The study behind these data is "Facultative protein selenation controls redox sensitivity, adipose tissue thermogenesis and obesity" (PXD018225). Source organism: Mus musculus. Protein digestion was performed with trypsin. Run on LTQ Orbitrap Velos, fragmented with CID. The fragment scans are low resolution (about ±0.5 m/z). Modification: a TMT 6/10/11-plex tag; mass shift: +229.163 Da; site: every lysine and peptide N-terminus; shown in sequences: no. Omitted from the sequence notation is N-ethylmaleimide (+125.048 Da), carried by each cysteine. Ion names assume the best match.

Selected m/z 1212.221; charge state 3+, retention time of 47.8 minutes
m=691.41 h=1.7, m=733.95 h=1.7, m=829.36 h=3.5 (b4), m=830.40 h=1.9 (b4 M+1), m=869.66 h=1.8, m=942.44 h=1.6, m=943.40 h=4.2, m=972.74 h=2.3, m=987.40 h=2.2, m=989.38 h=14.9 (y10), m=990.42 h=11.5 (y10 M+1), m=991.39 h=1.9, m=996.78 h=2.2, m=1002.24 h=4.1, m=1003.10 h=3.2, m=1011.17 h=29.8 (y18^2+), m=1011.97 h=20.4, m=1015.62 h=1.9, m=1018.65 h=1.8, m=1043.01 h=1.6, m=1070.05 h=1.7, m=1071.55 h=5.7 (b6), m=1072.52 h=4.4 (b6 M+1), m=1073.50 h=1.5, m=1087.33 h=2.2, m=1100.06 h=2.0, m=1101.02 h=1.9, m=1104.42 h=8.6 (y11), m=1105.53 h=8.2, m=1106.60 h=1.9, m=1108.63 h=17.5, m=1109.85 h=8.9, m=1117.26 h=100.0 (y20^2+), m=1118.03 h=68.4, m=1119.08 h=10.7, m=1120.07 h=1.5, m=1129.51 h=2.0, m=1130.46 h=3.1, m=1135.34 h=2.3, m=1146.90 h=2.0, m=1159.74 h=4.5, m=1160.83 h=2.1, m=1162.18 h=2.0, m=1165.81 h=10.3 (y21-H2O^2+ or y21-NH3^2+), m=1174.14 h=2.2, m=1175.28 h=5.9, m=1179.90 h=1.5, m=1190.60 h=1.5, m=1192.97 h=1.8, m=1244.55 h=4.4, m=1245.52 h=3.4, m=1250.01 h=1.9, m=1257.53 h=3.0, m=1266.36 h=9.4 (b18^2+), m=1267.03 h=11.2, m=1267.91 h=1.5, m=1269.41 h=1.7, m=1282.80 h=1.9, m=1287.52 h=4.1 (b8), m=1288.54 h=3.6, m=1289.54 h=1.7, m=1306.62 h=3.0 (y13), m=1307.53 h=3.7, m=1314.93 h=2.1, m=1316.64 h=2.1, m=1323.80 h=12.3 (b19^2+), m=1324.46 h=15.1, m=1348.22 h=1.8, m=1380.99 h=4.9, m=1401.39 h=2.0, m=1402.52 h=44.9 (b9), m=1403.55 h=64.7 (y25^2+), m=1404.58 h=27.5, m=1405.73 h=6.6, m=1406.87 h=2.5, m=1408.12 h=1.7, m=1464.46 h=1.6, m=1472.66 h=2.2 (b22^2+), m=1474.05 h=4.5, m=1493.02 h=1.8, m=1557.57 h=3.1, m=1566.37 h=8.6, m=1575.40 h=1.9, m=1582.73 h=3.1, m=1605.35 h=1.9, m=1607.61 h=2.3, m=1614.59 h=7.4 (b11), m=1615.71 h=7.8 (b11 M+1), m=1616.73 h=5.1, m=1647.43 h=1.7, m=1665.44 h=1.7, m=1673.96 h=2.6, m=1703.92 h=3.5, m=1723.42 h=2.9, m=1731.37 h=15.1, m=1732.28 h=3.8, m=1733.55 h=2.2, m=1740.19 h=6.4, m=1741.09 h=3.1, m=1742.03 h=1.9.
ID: LECELESEDPDKGGNESDDLANGETGGDR 90%
Elemental formula: C141[13C]8H234N38[15N]2O63S; Theoretical neutral mass: 3633.6266 Da; Intensity explained: 47%; Cleavages seen: 9 of 28; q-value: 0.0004; Precursor neutral mass: 3633.641 Da; Residues whose order the peaks leave open: L1-E4, L5-E6, S7-E8, P10-D11, K12-E16, S17-D18, L20-N22, G23-R29